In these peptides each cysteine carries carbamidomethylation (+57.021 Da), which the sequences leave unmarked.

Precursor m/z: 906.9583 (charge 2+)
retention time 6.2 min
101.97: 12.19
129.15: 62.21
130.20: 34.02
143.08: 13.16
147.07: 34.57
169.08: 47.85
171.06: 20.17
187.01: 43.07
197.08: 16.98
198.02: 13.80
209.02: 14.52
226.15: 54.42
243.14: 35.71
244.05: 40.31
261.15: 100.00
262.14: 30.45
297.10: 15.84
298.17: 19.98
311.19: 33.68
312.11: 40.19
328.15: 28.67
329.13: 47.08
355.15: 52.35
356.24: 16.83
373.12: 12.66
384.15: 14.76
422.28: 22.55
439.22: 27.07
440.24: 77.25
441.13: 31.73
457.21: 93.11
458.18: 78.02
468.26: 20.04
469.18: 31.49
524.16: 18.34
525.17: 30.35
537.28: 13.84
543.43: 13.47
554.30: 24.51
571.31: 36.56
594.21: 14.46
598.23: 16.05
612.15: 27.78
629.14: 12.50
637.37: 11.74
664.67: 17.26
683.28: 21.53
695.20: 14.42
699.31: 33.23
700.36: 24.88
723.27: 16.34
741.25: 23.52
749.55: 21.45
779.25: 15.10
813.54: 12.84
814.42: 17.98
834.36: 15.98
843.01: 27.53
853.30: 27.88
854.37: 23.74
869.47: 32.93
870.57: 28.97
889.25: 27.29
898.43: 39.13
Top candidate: EGEGLGSEGQGIKNPVNK, very high
Modifications: none; Calculated mass: 1811.9014 Da; Mass error: +0.4 ppm; Explained intensity: 40%; Bonds covered: 9 of 17; Order not shown by the fragments: E1-G2, L5-Q10, G11-I12, P15-V16
Identified fragments: 147.07 is y(1) | 261.15 is y(2) | 457.21 is y(4) | 571.31 is y(5) | 699.31 is y(6) | 869.47 is y(8) | 749.55 is y(15)^2+ | 187.01 is b(2) | 373.12 is b(4) | 129.15 is y(1)-H2O | 243.14 is y(2)-H2O | 439.22 is y(4)-H2O | 169.08 is b(2)-H2O | 355.15 is b(4)-H2O | 468.26 is b(5)-H2O | 525.17 is b(6)-H2O | 612.15 is b(7)-H2O | 741.25 is b(8)-H2O | 101.97 is a(1) | 356.24 is b(4)-H2O M+1

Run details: Cell lysates digested, fractionated, analysed by LC-MS/MS on an Orbitrap Fusion Lumos. Peptides were generated by digestion with trypsin. The measurements were made on Orbitrap Fusion Lumos. Fragment masses are of low resolution, good to about 0.5 m/z.